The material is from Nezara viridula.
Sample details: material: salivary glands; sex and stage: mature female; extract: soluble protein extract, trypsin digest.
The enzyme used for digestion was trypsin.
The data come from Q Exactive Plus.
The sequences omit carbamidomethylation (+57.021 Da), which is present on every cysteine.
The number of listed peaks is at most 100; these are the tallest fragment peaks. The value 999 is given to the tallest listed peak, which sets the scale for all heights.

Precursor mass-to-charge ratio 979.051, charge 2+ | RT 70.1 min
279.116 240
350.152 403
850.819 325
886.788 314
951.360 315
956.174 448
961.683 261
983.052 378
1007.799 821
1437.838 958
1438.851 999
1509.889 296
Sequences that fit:
1. MFAVAPNLSVLLGEVIGAR | 60%
2. something else | 40%
Neutral mass: 1956.087 Da
Annotation: 1438.851 -> y14 13C | 1437.838 -> y14 | 350.152 -> b3 | 279.116 -> b2